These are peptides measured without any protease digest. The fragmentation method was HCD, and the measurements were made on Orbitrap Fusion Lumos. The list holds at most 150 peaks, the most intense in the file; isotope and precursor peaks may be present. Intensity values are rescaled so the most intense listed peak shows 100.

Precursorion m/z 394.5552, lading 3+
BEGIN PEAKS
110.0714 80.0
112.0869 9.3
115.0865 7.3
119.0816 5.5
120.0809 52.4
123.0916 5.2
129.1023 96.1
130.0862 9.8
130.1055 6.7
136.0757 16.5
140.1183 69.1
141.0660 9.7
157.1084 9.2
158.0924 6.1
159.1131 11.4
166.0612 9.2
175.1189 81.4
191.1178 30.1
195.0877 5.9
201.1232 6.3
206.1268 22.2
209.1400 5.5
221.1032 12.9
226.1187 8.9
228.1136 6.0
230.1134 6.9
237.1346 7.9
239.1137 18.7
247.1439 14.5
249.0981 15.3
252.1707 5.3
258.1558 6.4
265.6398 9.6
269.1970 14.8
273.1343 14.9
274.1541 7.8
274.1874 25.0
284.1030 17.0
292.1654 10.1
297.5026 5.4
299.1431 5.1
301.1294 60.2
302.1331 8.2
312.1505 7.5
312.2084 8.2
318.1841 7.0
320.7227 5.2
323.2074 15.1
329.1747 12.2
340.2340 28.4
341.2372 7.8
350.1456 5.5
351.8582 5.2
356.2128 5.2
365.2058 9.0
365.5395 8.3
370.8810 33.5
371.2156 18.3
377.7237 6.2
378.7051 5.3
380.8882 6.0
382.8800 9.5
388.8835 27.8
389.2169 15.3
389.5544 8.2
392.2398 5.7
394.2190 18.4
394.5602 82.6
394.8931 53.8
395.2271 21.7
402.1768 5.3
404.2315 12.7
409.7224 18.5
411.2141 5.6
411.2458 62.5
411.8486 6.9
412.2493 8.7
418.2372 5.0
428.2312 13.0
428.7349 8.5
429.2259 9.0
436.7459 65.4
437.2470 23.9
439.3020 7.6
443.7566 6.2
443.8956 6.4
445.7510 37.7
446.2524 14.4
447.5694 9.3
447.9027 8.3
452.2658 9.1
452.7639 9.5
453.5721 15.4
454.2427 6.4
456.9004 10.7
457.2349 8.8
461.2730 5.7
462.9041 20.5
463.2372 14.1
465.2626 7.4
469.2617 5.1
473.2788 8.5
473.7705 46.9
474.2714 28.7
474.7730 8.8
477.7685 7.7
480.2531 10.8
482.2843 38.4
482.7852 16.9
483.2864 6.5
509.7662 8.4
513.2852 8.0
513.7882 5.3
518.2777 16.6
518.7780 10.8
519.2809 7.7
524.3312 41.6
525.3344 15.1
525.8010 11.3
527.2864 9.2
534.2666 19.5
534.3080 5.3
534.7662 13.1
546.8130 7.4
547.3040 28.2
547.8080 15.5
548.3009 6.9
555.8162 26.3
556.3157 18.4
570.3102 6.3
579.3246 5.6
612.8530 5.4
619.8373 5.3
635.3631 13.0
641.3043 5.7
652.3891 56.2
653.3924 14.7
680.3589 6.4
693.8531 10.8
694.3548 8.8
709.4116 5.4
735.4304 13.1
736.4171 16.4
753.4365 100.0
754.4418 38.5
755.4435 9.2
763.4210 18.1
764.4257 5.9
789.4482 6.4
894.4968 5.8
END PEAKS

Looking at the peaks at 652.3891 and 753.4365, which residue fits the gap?
A residue mass of 101.0477, that of threonine (T), matches the observed gap of 101.0474.

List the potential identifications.
* KYHTQIHVR - very high, 99%

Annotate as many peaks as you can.
110.0714  Imm-H
112.0869  Imm-R-NH3
136.0757  Imm-Y
157.1084  y_1-H2O
158.0924  y_1-NH3
175.1189  y_1
206.1268  y_3^2
265.6398  b_4^2
274.1541  b_2-H2O
274.1874  y_2
292.1654  b_2
297.5026  y_7^3
318.1841  y_5-NH3^2
351.8582  y_8^3
388.8835  precursor-NH3^3
389.2169  precursor-NH3^3 13C
389.5544  precursor-NH3^3 13C2
402.1768  internal-YHT
411.2141  b_3-H2O
411.2458  y_3
412.2493  y_3 13C
429.2259  b_3
436.7459  y_7-H2O^2
437.2470  y_7-H2O^2 13C
445.7510  y_7^2
446.2524  y_7^2 13C
480.2531  internal-HTQI
518.2777  y_8-H2O^2
518.7780  y_8-H2O^2 13C
519.2809  y_8-H2O^2 13C2
524.3312  y_4
525.3344  y_4 13C
527.2864  y_8^2
635.3631  y_5-NH3
641.3043  b_5-NH3
652.3891  y_5
653.3924  y_5 13C
735.4304  y_6-H2O
736.4171  y_6-NH3
753.4365  y_6
754.4418  y_6 13C
755.4435  y_6 13C2